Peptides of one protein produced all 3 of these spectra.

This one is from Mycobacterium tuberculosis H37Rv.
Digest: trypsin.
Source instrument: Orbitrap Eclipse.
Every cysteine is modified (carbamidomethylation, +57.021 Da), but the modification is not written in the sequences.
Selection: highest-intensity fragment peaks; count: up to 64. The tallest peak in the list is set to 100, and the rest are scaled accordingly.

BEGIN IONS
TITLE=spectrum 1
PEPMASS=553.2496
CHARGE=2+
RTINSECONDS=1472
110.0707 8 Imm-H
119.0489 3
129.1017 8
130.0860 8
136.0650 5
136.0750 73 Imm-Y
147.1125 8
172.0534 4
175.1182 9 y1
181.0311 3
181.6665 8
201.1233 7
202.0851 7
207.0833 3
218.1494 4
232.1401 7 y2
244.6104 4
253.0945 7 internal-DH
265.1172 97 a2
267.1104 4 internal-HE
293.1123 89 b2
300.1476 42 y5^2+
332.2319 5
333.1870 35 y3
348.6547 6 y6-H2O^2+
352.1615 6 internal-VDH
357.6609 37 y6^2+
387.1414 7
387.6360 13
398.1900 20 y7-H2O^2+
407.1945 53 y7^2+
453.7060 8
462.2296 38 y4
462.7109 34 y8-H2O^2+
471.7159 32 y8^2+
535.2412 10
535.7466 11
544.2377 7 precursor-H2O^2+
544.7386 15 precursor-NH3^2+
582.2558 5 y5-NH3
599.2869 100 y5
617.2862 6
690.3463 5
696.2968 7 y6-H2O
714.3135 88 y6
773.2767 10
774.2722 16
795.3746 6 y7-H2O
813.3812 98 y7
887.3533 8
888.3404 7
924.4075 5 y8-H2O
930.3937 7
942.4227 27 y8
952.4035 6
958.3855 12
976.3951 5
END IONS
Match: YEVDHETGR, 99%

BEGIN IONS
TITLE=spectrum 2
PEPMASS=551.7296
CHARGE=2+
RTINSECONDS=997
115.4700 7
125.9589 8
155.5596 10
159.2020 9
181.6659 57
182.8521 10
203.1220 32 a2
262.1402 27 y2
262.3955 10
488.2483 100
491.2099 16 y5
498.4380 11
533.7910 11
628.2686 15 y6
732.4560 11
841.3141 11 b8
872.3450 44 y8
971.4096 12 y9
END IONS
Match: MVDEHGGDDK, 99%

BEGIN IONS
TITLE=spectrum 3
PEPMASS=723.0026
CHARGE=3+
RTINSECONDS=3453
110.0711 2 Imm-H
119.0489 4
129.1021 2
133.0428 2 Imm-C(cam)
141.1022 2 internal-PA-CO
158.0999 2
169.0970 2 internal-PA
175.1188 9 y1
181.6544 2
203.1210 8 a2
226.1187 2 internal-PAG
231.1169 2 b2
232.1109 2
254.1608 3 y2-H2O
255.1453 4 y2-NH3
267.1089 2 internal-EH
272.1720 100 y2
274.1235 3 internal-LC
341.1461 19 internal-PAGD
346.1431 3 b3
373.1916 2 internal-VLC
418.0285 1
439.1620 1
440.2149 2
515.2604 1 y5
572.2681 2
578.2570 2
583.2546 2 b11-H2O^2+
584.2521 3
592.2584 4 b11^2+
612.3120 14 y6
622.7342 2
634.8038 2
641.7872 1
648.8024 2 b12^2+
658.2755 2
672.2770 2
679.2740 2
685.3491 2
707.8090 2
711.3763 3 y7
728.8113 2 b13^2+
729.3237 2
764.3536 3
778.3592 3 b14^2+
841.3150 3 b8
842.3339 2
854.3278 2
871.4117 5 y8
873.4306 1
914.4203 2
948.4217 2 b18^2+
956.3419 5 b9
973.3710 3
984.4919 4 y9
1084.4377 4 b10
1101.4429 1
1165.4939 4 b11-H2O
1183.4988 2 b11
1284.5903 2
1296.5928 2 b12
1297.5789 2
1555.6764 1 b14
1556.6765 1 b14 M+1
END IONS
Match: MVDEHGGDDKVLCVPAGDPR, 99%

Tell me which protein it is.
Inorganic pyrophosphatase (ppa, P9WI55).

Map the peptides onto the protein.
YEVDHETGR (17-25), MVDEHGGDDK (82-91), MVDEHGGDDKVLCVPAGDPR (82-101).

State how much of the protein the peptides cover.
The covered part amounts to 29 of 162 residues (18%).